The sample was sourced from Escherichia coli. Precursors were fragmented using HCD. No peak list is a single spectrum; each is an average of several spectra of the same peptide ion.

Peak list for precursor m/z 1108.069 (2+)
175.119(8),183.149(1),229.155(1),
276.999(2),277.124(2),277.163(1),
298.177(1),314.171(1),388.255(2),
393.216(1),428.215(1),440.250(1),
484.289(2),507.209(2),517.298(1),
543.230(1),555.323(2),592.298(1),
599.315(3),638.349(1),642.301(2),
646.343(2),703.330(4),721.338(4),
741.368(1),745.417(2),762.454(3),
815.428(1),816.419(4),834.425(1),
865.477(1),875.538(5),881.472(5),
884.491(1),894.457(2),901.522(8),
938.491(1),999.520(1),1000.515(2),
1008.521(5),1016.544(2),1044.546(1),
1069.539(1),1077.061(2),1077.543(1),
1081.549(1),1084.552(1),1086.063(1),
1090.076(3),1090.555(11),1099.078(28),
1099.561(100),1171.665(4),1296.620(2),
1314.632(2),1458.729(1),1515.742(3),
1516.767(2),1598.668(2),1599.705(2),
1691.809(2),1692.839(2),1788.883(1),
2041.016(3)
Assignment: QAPISSVGSGSVEDRVTQLER, fairly confident, 90%
Theoretical neutral mass: 2214.1240 Da; Intensity explained: 66%; Bonds covered: 7 of 20; Species: Escherichia coli
Peak annotations:
mz,ion
175.12,y1
298.18,internal PIS
393.22,b4-NH3
646.34,y5
745.42,y6
816.42,y15 2+
884.49,y7-NH3
894.46,y17-H2O 2+
901.52,y7
999.52,y8-NH3
1008.52,y19 2+
1016.54,y8
1099.08,prec-H2O 2+
1099.56,prec-NH3 2+
1296.62,b14-H2O
1314.63,b14
1458.73,y13-NH3
1515.74,y14-NH3
1516.77,y14-NH3 isotope
1788.88,y17-NH3
2041.02,b20